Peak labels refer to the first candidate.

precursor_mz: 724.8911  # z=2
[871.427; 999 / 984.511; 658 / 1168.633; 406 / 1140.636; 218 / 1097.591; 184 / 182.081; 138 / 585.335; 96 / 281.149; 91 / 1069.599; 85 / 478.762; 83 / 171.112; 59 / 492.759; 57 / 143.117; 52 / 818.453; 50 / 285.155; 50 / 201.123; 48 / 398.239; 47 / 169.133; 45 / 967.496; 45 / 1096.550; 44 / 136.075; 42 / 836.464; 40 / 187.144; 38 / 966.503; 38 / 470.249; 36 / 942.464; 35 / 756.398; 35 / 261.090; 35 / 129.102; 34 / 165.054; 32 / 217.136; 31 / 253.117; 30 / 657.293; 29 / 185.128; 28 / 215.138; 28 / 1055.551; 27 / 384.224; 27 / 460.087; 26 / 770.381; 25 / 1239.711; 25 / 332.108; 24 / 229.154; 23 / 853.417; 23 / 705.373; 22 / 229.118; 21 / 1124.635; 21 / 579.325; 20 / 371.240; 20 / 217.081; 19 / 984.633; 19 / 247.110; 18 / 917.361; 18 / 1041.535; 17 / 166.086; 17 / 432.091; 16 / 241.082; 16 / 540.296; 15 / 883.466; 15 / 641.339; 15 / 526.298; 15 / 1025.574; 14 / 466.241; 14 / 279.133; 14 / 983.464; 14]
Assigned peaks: y1 +Y = 182.081 | y2 +V = 281.149 | b2 +TI = 215.138 | b3 +R = 371.240 | b5 +VD = 585.335 | b7 +GN = 756.398 | b8 +D = 871.427 | b9 +L = 984.511 | b9²⁺ = 492.759 | b10 +L = 1097.591 | b11 +A = 1168.633 | b8-H2O = 853.417 | b9-H2O = 966.503 | b10-H2O²⁺ = 540.296 | a2 = 187.144 | a10 = 1069.599 | a11 = 1140.636 | internal AV-CO = 143.117 | internal AV = 171.112 | internal LA = 185.128 | internal DL-CO = 201.123 | internal DL = 229.118 | imm Y = 136.075
Best candidate: TIRVDGNDLLAVY
Estimated probability: 99%
Calculated mass: 1447.7671 Da | Mass error: +0.4 ppm | Backbone bonds with an ion: 9 of 12 | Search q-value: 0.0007 | Source protein: 2-oxoisovalerate dehydrogenase subunit alpha, mitochondrial (bckd-1A, O45924) | Observed mass: 1447.768 Da | Specificity: one end was not made by the enzyme | Order not fixed by the main ion series: T1-I2, V4-D5, G6-N7

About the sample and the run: The sample was prepared from Caenorhabditis elegans. Sample conditions: strain: syp-4::ha(ie29); gfp::cosa-1(meIs8); genotype: HA-tagged SYP-4, GFP-tagged COSA-1; material: meiotic nuclei from germline; time: young adult (48 hours after L1); medium: peptone-enriched nematode growth medium with E. coli OP50; treatment: bait: anti-HA antibody (SYP-4::HA); extract: anti-HA immunoprecipitation, in-gel digestion. The protein sample was treated with chymotrypsin for digestion.